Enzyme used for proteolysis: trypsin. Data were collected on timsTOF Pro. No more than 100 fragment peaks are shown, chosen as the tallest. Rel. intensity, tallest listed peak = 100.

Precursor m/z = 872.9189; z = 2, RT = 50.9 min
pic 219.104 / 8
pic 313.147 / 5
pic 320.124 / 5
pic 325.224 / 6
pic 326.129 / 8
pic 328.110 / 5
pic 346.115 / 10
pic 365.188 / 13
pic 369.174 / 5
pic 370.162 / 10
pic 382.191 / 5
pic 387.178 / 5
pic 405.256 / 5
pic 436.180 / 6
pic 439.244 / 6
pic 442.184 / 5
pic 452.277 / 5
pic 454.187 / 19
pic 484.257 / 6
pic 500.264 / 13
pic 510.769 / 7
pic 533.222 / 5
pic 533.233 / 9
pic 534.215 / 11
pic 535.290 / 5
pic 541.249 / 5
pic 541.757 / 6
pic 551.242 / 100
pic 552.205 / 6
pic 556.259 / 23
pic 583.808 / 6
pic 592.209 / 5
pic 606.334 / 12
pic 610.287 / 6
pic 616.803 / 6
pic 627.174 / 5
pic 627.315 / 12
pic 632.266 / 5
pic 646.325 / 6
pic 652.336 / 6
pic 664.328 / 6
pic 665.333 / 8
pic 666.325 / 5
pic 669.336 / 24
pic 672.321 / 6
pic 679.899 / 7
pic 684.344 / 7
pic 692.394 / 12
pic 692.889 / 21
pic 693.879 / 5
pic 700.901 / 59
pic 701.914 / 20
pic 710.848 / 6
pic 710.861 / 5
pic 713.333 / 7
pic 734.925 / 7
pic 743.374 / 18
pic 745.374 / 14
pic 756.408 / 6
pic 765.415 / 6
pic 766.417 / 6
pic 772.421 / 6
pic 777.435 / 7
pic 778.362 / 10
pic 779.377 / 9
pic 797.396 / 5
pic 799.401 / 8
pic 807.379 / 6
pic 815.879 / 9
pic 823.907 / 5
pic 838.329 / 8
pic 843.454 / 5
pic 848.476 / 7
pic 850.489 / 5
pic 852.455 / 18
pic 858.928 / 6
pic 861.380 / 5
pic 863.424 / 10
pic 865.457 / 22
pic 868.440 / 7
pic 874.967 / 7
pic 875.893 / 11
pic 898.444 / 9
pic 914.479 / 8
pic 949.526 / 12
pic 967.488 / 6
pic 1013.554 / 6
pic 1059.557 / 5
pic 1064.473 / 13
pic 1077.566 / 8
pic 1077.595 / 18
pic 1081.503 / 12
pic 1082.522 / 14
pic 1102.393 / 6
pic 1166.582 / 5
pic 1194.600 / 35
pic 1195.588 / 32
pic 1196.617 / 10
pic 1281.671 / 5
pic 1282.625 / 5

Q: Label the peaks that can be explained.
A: 313.147 = int. PQS, 326.129 = y3, 365.188 = b3, 382.191 = b7-H2O^2+, 436.180 = y4-H2O, 454.187 = y4, 533.233 = y5-H2O, 534.215 = y5-NH3, 541.249 = b9^2+, 551.242 = y5, 610.287 = b5-NH3, 627.315 = b5, 646.325 = b11^2+, 664.328 = y6, 666.325 = b6-H2O, 684.344 = b6, 778.362 = y7, 967.488 = b8, 1064.473 = b9-NH3, 1081.503 = b9, 1194.600 = b10

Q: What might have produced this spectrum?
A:
1) QHVVYGPWNLPQSGY: 0.99

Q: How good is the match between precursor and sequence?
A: Error in ppm: -7.8 (calculated m/z 872.9257).

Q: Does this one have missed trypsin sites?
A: No.

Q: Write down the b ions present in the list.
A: b3, b5, b6, b8, b9, b10 and b11.

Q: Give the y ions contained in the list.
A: y3, y4, y5, y6 and y7.